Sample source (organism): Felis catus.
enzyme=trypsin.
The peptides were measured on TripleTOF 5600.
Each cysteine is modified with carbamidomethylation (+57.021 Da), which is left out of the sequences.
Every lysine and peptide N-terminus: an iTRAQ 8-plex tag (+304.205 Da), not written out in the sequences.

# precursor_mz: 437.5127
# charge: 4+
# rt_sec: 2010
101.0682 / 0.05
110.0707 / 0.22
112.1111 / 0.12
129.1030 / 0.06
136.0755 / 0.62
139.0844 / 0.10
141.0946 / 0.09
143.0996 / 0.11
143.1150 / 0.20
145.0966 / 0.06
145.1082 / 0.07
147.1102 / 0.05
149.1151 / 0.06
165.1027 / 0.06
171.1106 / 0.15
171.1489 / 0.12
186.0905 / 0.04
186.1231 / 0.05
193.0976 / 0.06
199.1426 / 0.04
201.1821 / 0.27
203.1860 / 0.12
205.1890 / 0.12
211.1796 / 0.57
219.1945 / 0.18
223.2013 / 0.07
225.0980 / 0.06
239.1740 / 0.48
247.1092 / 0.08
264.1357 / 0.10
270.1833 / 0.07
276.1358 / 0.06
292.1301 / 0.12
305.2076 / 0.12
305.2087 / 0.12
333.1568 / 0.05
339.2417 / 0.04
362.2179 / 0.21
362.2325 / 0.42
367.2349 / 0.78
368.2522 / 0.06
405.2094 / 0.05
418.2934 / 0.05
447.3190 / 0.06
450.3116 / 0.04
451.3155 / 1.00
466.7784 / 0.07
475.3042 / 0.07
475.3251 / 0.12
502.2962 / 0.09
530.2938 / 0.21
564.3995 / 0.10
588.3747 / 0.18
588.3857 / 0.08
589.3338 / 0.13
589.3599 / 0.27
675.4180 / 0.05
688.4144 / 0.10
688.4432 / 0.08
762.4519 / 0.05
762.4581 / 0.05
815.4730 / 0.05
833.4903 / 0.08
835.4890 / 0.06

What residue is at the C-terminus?
Lysine, written K.

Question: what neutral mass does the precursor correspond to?
From (m/z − 1.00728) × 4 we get 1746.022 Da.

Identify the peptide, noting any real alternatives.
GINVFQGYLK
P(correct): 99%

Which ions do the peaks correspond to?
451.3155 -> y1 | 564.3995 -> y2 | 362.2325 -> b1 | 589.3599 -> b3 | 835.4890 -> b5 | 447.3190 -> a2 | 333.1568 -> internal FQG | 136.0755 -> imm(Y) | 305.2087 -> cleaved tag

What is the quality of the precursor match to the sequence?
Calculated m/z: 437.5145; error: -4.2 ppm.